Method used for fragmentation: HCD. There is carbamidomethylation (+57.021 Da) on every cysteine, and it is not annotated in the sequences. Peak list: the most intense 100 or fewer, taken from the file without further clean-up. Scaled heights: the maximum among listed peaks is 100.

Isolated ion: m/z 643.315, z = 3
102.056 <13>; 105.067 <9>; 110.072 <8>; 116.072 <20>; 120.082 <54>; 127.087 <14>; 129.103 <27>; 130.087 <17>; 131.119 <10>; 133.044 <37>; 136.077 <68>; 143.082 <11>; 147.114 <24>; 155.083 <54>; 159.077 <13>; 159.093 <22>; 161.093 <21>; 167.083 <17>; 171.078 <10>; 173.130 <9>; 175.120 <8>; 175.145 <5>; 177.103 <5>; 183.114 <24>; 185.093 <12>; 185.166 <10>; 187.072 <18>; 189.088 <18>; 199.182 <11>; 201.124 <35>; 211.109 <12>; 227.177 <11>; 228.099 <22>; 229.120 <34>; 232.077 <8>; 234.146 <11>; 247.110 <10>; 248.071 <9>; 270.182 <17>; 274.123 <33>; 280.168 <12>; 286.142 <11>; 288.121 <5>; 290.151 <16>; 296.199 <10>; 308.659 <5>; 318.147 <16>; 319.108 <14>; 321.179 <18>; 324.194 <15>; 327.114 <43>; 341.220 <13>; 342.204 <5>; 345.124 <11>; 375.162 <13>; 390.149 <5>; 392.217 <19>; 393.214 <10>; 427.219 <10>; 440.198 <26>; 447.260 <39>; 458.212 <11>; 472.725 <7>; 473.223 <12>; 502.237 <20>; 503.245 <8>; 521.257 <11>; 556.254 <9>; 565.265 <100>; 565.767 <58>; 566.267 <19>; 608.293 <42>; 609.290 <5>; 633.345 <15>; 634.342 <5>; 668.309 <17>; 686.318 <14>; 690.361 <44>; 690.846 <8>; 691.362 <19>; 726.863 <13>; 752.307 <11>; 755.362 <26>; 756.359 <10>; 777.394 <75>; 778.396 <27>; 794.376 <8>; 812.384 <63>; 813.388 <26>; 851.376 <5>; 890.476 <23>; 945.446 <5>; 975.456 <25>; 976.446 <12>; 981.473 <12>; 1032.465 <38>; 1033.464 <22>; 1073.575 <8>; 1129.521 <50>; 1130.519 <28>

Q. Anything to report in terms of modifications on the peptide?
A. No, there is none to report.

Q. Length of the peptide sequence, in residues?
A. 18 amino acid residues.

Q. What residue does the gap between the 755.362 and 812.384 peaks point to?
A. The gap amounts to 57.022; the matching residue is glycine (G) at residue mass 57.021.

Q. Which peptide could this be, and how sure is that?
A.
1) EVICPSIPGYGFSEASSK - firm

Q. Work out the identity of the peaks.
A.
mz,ion
102.056,a1
120.082,immonium F
127.087,int PG-CO
129.103,y1-H2O
130.087,y1-NH3
133.044,immonium C(cam)
136.077,immonium Y
147.114,y1
155.083,int PG
159.077,int AS
161.093,y3++
167.083,int PS-H2O
185.093,int PS
201.124,a2
211.109,b2-H2O
229.120,b2
234.146,y2
274.123,int IC
288.121,int SEA
318.147,int PGY
321.179,y3
324.194,b3-H2O
327.114,int CPS-H2O
342.204,b3
345.124,int CPS
392.217,y4
458.212,int ICPS
502.237,b4
503.245,b4 13C
521.257,y5
556.254,y11-H2O++
565.265,y11++
565.767,y11++ 13C
566.267,y11++ 13C2
608.293,y6
668.309,b6-H2O
686.318,b6
755.362,y7
756.359,y7 13C
794.376,y8-H2O
812.384,y8
813.388,y8 13C
975.456,y9
1032.465,y10
1033.464,y10 13C
1129.521,y11
1130.519,y11 13C

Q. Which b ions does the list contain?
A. b2, b3, b4 and b6.